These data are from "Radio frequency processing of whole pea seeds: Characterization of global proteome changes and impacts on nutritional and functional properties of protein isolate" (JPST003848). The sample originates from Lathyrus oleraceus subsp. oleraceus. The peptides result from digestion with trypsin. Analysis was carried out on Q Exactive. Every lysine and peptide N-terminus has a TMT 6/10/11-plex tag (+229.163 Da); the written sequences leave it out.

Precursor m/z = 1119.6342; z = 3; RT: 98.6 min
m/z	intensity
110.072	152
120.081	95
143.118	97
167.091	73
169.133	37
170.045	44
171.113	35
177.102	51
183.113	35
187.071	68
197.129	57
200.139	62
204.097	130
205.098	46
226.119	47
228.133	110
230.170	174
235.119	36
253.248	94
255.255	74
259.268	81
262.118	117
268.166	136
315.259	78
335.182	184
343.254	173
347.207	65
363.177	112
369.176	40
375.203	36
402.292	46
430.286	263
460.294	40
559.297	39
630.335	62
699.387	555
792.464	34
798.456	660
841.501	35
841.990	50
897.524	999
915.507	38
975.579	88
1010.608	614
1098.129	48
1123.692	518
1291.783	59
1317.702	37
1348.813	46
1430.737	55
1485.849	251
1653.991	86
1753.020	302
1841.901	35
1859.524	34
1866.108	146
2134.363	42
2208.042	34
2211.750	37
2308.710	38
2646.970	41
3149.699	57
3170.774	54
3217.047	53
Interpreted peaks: 204.097 y2; 343.254 b1; 430.286 b2; 699.387 b5; 798.456 b6; 897.524 b7; 1010.608 b8; 1123.692 b9; 1291.783 b11; 1348.813 b12; 1485.849 b13; 841.501 b15++; 1753.020 b16; 1866.108 b17; 187.071 y2-NH3; 315.259 a1; 402.292 a2; 143.118 VA-CO internal; 169.133 PV-CO internal; 171.113 VA internal; 177.102 GF-CO internal; 197.129 PV internal; 200.139 NL-CO internal; 205.098 GF internal; 226.119 PAG internal; 228.133 NL internal; 235.119 HP internal; 262.118 GFG internal; 268.166 PVA internal; 363.177 PAGH internal; 369.176 PGDV internal; 375.203 LGFG internal; 559.297 PAGHPV internal; 110.072 Imm-H; 120.081 Imm-F; 230.170 whole tag
Shortlist: {"LSPGDVVIIPAGHPVAITASSNLNLLGFGINA": 0.90}
Monoisotopic mass: 3355.8707 Da; Bonds covered: 14 of 31; Protein match: Convicilin (cvc, Q9M3X6); Position in protein: 508-539; Taxon: Pisum sativum; Order taken from the database: P3-D5, P10-A11, P14-V15, T18-I30, N31-A32